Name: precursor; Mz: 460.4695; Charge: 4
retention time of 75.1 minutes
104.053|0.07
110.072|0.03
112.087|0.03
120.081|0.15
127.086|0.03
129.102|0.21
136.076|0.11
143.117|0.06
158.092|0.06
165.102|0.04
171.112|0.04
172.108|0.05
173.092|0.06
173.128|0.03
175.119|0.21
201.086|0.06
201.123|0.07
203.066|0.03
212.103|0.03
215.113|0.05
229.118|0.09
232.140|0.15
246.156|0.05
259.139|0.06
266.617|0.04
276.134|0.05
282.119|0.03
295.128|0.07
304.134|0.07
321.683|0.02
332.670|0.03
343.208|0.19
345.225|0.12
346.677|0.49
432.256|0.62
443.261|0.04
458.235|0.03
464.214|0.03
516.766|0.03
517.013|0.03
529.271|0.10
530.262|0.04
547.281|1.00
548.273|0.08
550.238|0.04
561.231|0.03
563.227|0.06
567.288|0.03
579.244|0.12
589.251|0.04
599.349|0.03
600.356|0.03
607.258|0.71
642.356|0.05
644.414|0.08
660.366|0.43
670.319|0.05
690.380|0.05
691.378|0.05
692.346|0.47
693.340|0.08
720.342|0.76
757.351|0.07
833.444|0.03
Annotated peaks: 112.09 is imm(R-NH3), 120.08 is imm(F), 136.08 is imm(Y), 158.09 is y1-NH3, 172.11 is y3^2+, 175.12 is y1, 246.16 is y2, 343.21 is y3, 458.24 is y4, 464.21 is b4, 561.23 is b5-H2O, 579.24 is b5, 670.32 is y6, 757.35 is y7
First choice: N[+0.9840]GKYDLDFKSPDDPAR
Match probability: 90%
Next best: none
Modifications: deamidation on N1 | Theoretical neutral mass: 1837.8483 Da | Matched intensity: 15% | Bond coverage: 8 of 15 | Protein match: Beta-enolase (Eno3, P21550) | Location: 254-269 | Precursor neutral mass: 1837.849 Da | Order not shown by the fragments: N1-Y4, L6-K9, P11-D12

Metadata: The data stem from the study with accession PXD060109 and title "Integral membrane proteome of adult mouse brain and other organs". The sample derives from Mus musculus. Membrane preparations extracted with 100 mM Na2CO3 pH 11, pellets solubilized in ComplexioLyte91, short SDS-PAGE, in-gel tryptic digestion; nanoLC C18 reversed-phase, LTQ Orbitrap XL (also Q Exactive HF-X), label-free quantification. Recorded for this sample: genotype: wild type; material: skeletal muscle; extract: integral membrane fraction (carbonate-extracted); time: adult. Cleaved with trypsin.